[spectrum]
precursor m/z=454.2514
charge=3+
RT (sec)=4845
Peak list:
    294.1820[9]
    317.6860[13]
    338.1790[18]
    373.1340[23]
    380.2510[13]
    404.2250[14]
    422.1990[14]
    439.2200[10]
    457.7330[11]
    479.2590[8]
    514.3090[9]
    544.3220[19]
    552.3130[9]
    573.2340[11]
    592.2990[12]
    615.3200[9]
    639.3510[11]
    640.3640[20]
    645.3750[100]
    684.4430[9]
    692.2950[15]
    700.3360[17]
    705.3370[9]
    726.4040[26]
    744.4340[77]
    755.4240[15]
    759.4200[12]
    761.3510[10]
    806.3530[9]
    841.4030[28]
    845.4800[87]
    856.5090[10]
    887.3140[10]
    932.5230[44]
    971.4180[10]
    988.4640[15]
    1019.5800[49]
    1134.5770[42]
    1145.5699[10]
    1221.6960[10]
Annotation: 294.18 y2 +FK; 544.32 y4 +HL; 645.38 y5 +T; 744.43 y6 +V; 845.48 y7 +T; 932.52 y8 +S; 1134.58 y10 +DS; 615.32 y11-H2O²⁺; 338.18 int. VTH
Call: LLDSSTVTHLFK, near certain, 99%
Mods: none | Theoretical neutral mass: 1359.7398 Da | Matched intensity: 48% | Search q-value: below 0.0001 | Measured neutral mass: 1359.732 Da

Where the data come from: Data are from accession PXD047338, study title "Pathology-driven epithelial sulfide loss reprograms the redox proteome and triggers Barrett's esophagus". The specimen is from Homo sapiens. Recorded for this sample: material: esophageal biopsy. The peptides come from proteins digested with trypsin. The measurements were made on timsTOF Pro 2.